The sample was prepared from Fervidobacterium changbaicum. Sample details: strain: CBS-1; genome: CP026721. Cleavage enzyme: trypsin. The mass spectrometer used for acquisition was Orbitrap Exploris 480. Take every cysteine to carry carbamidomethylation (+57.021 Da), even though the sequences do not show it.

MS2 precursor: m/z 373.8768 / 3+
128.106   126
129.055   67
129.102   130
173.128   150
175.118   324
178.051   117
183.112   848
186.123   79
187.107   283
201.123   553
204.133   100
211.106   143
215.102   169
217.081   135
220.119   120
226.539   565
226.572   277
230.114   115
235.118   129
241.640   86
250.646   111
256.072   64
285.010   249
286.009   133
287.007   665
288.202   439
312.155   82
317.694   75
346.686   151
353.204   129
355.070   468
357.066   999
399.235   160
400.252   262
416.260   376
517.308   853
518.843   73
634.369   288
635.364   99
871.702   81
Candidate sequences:
#1 VTDVAPHPVGK (confidence 0.99)
Modified residues: none
Chemical formula: C50H82N14O15
Monoisotopic mass: 1118.6084 Da
Error: +0.1 ppm
Share of listed intensity explained: 27%
Backbone bonds with an ion: 5 of 10
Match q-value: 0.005
Protein match: Sugar ABC transporter substrate-binding protein (CBS1_02555, A0ABX5QQX7)
Organism: Fervidobacterium changbaicum
Precursor neutral mass: 1118.609 Da
What each peak is:
128.106   126 [?]
129.055   67 [?]
129.102   130 [y1-H2O]
173.128   150 [a2]
175.118   324 [?]
178.051   117 [?]
183.112   848 [b2-H2O]
186.123   79 [y2-H2O]
187.107   283 [y2-NH3]
201.123   553 [b2]
204.133   100 [y2]
211.106   143 [?]
215.102   169 [?]
217.081   135 [?]
220.119   120 [?]
226.539   565 [?]
226.572   277 [?]
230.114   115 [?]
235.118   129 [?]
241.640   86 [?]
250.646   111 [?]
256.072   64 [?]
285.010   249 [?]
286.009   133 [?]
287.007   665 [?]
288.202   439 [?]
312.155   82 [?]
317.694   75 [?]
346.686   151 [?]
353.204   129 [y7(2+)]
355.070   468 [?]
357.066   999 [?]
399.235   160 [?]
400.252   262 [y4]
416.260   376 [?]
517.308   853 [?]
518.843   73 [?]
634.369   288 [y6]
635.364   99 [?]
871.702   81 [?]